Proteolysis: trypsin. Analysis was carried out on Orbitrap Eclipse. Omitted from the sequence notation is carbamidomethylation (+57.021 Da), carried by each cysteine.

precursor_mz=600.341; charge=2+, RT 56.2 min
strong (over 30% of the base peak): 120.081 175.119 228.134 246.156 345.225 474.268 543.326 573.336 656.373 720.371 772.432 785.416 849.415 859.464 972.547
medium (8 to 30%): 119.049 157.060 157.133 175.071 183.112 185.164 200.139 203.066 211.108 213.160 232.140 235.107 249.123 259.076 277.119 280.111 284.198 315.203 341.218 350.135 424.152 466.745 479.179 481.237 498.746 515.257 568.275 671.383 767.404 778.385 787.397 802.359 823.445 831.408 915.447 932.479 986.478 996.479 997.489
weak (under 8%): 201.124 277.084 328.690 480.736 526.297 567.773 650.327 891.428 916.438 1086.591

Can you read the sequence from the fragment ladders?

Precursor at m/z 600.341 and 2+, hence neutral mass 1198.667 Da.

y ladder, read from the C-terminal end, beginning with water plus a proton (19.018):
y1 175.119: +156.101 = R
y2 246.156: +71.037 = A
y3 345.225: +99.069 = V
y5 543.326: +198.101 = a gap, perhaps P + T
y6 671.383: +128.057 = Q
y7 772.432: +101.049 = T
y8 859.464: +87.032 = S
y9 972.547: +113.083 = L/I
y10 1086.591: +114.044 = N
Intact peptide (MH+) less the final y ion: 113.08 = L/I

b-ion series, N-terminus onward, starting at 1.007 (a proton):
b2 228.134: +227.127 = a gap, perhaps A + R, or L/I + N, or Q + V
b3 341.218: +113.084 = L/I

These steps get as far as LNLSTQ[198.101]VAR, leaving the gaps open. L stands for leucine or isoleucine, which have the same mass.

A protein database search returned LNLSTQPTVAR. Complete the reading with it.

198.101: PT, 198.100 by calculation
The peptide's calculated mass is 1198.667 Da.

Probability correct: 99%
Ion assignments:
y8	859.464
y5	543.326
b2	228.134
y9	972.547
y7	772.432
y1	175.119
y2	246.156
y3	345.225
y6	671.383
a2	200.139
b2-NH3	211.108
b3	341.218
y5-NH3	526.297
y10	1086.591
Probably co-isolated: SDFEM(+15.99)VEVAR/2 at m/z 599.77, with b2 203.066, b3 350.135, y4 474.268, b4 479.179, y5 573.336, y6 720.371, y7 849.415, y8 996.479